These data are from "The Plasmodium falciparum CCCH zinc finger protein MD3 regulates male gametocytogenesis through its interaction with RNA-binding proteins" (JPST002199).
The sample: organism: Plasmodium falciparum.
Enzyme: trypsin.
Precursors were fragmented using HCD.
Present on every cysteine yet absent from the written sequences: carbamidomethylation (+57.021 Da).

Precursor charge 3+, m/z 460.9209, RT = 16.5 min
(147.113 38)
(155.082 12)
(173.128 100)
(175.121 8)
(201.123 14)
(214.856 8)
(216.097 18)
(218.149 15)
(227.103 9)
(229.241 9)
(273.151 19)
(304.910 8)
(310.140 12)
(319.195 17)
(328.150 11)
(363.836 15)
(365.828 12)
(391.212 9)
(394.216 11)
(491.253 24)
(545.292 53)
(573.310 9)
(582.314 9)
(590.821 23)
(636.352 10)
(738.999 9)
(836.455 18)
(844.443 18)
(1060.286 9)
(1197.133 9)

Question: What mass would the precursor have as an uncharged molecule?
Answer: Subtract 1.00728 from the m/z and multiply the result by 3: 1379.741 Da.

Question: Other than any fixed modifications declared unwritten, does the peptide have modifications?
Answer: None.

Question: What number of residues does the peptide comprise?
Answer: Residues: 13.

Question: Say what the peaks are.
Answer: {"173.128": "a2", "545.292": "y5", "147.113": "y1", "491.253": "y9^2", "590.821": "y11^2", "273.151": "y5^2", "836.455": "b8", "844.443": "y8", "319.195": "y3", "218.149": "y2", "201.123": "b2", "310.140": "internal PET-H2O", "328.150": "internal PET", "394.216": "y7^2", "227.103": "internal PE", "582.314": "b11^2", "573.310": "b11-H2O^2"}

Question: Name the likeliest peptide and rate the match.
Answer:
1. SLKAHGELPETAK	0.99

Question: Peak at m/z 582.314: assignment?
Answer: m/z 582.314 represents b11^2, namely the first 11 residues (SLKAHGELPET), charge 2+.

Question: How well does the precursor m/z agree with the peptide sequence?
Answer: Computed m/z 460.9209, giving 0.0 ppm error.

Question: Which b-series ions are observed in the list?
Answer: b2, b8 and b11.

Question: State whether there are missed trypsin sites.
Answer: Missed cleavage count: 1; located after K3.